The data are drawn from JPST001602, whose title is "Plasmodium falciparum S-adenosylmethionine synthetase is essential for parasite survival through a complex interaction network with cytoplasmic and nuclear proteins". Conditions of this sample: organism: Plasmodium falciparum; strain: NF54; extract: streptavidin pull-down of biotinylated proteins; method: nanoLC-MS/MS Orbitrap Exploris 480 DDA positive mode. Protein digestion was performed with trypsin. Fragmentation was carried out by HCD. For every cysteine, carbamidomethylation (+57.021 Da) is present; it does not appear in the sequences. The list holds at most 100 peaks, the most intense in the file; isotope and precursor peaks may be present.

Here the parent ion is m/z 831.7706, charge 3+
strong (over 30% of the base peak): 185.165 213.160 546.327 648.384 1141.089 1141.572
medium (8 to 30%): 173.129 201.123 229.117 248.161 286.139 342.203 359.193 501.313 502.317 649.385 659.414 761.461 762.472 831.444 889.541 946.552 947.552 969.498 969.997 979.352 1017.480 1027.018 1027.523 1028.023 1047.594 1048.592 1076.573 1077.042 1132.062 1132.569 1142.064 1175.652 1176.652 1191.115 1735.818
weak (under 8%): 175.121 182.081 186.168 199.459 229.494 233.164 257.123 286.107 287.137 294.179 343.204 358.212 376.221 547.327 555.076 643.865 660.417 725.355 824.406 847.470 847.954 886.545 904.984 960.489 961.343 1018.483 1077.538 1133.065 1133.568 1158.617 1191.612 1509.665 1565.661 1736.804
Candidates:
- LVEVDEDFIRDEFNLIGLQTK | 99%
Modifications: none; Molecular formula: C112H177N27O37; Precursor error: +4.0 ppm; Matched intensity: 42%; Measured neutral mass: 2492.290 Da; Specificity: one end was not made by the enzyme
Peak assignments: 248.16 -> y2, 376.22 -> y3, 546.33 -> y5, 659.41 -> y6, 886.55 -> y8, 847.47 -> y14(2+), 904.98 -> y15(2+), 969.50 -> y16(2+), 1027.02 -> y17(2+), 213.16 -> b2, 342.20 -> b3, 358.21 -> y3-H2O, 359.19 -> y3-NH3, 1132.06 -> y19-H2O(2+), 185.17 -> a2, 201.12 -> VE-CO internal, 229.12 -> VE internal, 186.17 -> a2 isotope, 343.20 -> b3 isotope, 547.33 -> y5 isotope, 660.42 -> y6 isotope, 970.00 -> y16(2+) isotope, 1027.52 -> y17(2+) isotope, 1028.02 -> y17(2+) 2nd isotope, 1132.57 -> y19-H2O(2+) isotope, 1133.07 -> y19-H2O(2+) 2nd isotope, 1133.57 -> y19-H2O(2+) 3rd isotope